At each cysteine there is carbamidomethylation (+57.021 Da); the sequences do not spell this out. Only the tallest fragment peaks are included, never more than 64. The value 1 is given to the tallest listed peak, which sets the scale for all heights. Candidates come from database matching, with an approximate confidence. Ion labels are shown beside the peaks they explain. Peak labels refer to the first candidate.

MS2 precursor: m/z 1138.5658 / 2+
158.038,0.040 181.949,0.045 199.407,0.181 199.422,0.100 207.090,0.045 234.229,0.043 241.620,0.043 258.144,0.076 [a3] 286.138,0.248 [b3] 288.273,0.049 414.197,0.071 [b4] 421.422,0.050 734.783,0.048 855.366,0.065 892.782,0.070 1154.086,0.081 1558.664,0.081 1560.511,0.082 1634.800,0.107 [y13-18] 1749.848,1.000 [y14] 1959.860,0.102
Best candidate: DGLQLPESEEEKKQFEELK
Est. probability: 0.60

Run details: The sample is from Schistosoma mansoni. Sample conditions: material: esophageal fragment of adult worm; time: adult, 45 days after mouse infection. The peptides result from digestion with trypsin. The experiment used Q Exactive HF as its mass spectrometer.